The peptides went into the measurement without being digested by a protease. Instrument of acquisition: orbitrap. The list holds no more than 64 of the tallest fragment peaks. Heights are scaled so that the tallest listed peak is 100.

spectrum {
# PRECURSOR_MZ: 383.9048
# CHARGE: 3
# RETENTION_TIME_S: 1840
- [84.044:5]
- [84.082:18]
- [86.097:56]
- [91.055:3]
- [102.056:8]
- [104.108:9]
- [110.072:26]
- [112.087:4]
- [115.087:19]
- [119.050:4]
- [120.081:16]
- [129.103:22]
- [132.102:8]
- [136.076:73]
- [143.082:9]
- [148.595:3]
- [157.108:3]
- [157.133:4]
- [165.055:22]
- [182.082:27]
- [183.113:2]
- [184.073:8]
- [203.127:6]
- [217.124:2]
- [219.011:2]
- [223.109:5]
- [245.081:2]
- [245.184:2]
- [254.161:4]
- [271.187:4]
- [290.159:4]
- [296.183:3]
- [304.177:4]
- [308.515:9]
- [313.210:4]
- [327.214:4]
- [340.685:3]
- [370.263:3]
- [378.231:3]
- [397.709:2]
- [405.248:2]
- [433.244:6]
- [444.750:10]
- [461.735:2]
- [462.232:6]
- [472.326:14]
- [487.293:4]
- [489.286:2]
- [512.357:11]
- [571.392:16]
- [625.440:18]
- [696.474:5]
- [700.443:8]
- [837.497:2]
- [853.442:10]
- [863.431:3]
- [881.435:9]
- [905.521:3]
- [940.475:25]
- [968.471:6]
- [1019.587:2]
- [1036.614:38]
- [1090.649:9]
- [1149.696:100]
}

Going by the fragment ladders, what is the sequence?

The precursor at m/z 383.9048, charge 3+, has a neutral mass of 1148.693 Da.

Take water plus a proton (19.018) as the start and read the y series from the C-terminus:
y1 132.102: +113.084 = L/I
y2 245.184: +113.082 = L/I
y4 472.326: +227.142 = perhaps A + R, or L/I + N, or Q + V (order unknown)
y5 571.392: +99.066 = V
y6 700.443: +129.051 = E
y7 837.497: +137.054 = H
From the last y ion to the whole peptide (MH+): 312.20 = perhaps R + R

b series, N-terminal residue first, counted from a proton (1.007):
b2 313.210: +312.203 = perhaps R + R
b? 905.521: +592.311 = an unassigned stretch
End of the b ladder to MH+ - H2O: 226.17 = perhaps L/I + L/I

Result: <312.203>HEV<227.142>LL, incomplete where a mass is shown. L stands for leucine or isoleucine, which have the same mass.

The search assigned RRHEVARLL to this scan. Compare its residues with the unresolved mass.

312.203 = RR (calculated 312.202)
227.142 = AR (calculated 227.138)
Whole peptide: calculated 1148.689 Da, measured 1148.693.

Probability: 99%
Annotated peaks: {"immonium E-H2O": 84.04, "immonium L/I": 86.10, "immonium E": 102.06, "immonium H": 110.07, "immonium R-NH3": 112.09, "y1": 132.10, "b2-NH3^2": 148.60, "b2^2": 157.11, "b3-NH3^2": 217.12, "y2": 245.18, "b4^2": 290.16, "b2-NH3": 296.18, "b2": 313.21, "internal-VAR": 327.21, "p-NH3^3": 378.23, "b3-NH3": 433.24, "b7-NH3^2": 444.75, "y4": 472.33, "y5": 571.39, "y6": 700.44, "y7": 837.50, "b7": 905.52, "p": 1149.70}